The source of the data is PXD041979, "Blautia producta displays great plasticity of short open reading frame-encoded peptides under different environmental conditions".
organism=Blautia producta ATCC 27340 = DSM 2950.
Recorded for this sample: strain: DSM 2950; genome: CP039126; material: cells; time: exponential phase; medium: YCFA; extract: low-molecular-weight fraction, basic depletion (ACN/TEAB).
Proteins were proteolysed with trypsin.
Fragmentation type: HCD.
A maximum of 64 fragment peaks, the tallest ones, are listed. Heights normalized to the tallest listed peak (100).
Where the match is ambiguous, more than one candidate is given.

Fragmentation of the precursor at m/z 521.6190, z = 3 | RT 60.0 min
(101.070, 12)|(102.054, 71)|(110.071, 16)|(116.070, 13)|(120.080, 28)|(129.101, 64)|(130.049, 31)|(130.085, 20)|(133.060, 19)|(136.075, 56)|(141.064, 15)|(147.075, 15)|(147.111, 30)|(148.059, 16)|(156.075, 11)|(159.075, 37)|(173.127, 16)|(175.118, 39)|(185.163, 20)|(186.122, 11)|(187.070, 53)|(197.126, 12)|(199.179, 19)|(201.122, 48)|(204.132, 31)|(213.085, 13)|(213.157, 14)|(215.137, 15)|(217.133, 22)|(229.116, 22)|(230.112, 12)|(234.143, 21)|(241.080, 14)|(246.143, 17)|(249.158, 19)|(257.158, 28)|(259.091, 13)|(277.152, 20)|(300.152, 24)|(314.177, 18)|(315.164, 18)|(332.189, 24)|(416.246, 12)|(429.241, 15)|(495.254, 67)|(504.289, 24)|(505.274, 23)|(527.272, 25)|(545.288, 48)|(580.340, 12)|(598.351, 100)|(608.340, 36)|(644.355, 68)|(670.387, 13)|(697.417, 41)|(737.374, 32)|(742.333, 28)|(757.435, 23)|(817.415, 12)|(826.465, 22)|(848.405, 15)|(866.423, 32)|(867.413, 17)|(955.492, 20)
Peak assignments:
- 147.111: y1 +K
- 204.132: y2 +G
- 332.189: y3 +Q
- 495.254: y4 +Y
- 608.340: y5 +I
- 737.374: y6 +E
- 866.423: y7 +E
- 598.351: b6
- 697.417: b7 +V
- 826.465: b8 +E
- 955.492: b9 +E
- 129.101: y1-H2O
- 130.085: y1-NH3
- 186.122: y2-H2O
- 314.177: y3-H2O
- 315.164: y3-NH3
- 848.405: y7-H2O
- 580.340: b6-H2O
- 300.152: int(AVE)
- 101.070: imm. Q
- 102.054: imm. E
- 136.075: imm. Y
Top hit: KPLSTAVEEIYQGK - 99%
Formula: C70H115N17O23 | Monoisotopic mass: 1561.8352 Da | Precursor mass error: -0.0 ppm | Cleavages seen: 8 of 13 | Source protein: DNA-directed RNA polymerase subunit omega (rpoZ, A0ABX6J3U9) | Taxon: Blautia producta | Precursor neutral mass: 1561.835 Da | Order not shown by the fragments: K1-A6